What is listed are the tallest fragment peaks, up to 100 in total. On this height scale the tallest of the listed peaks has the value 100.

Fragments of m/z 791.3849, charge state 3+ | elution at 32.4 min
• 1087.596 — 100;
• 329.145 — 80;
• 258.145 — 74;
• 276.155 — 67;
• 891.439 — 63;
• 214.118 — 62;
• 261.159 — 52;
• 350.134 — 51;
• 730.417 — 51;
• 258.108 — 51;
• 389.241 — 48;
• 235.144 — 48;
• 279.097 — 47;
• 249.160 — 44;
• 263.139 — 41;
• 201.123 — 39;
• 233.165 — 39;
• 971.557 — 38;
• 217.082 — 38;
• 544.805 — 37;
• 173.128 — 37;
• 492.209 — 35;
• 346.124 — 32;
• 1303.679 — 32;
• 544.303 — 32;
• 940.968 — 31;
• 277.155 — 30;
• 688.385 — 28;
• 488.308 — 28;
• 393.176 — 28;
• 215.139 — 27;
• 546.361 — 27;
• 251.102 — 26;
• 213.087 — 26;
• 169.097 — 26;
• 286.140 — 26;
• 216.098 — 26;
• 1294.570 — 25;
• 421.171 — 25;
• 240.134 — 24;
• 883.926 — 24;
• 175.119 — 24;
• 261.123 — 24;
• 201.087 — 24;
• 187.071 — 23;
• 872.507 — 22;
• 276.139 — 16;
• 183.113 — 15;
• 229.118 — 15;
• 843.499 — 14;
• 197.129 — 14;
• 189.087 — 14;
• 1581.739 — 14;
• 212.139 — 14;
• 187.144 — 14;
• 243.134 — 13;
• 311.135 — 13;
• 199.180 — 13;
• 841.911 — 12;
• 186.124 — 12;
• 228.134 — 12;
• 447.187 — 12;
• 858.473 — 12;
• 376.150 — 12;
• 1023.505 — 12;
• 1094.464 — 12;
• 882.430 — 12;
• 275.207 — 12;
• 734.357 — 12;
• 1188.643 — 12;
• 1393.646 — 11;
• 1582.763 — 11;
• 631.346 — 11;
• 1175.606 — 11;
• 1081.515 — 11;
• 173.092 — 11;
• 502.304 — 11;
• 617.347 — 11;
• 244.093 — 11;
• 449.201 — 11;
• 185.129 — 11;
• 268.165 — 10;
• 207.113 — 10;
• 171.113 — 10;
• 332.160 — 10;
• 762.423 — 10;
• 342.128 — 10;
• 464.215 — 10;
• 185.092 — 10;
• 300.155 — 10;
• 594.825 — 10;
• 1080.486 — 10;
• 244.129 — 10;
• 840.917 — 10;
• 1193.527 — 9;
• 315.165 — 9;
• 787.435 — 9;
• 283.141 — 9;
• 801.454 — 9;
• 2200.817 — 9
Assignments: 276.155: y2 +EK, 389.241: y3 +I, 488.308: y4 +V, 617.347: y5 +E, 688.385: y6 +A, 872.507: y8 +AI, 734.357: y13^2, 1581.739: y14 +N, 840.917: y15^2 +V, 891.439: y16^2 +T, 940.968: y17^2 +V, 214.118: b3 +AAA, 329.145: b4 +D, 492.209: b5 +Y, 258.145: y2-H2O, 882.430: y16-H2O^2, 311.135: b4-H2O, 186.124: a3, 464.215: a5, 258.108: internal-AAD, 300.155: internal-DAI, 315.165: internal-TVN, 350.134: internal-ADY, 421.171: internal-AADY, 449.201: internal-ADYV
Leading candidate: AAADYVTVNDNNHDAIAEVIEK, 0.99
PTMs: none; Chemical formula: C101H158N28O38; Precursor error: +1.6 ppm; Share of listed intensity explained: 33%; Cleavages seen: 13 of 21; Precursor neutral mass: 2371.133 Da; Order not shown by the fragments: D10-D14, A15-I16, E21-K22
Looks chimeric with: M(+15.99)KLIEVIAGVNTPDETVSAIKK, 3+, precursor 791.44. Ions: 275.207: y2, 276.139: b2, 502.304: b4, 546.361: y5, 631.346: b5, 730.417: b6, 843.499: b7, 971.557: b9, 1087.596: y10, 1188.643: y11

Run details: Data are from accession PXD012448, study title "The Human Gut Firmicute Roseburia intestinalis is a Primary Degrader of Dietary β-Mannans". The sample under study is from Roseburia intestinalis L1-82. Digested with trypsin. Instrument: Q Exactive; fragmentation: HCD.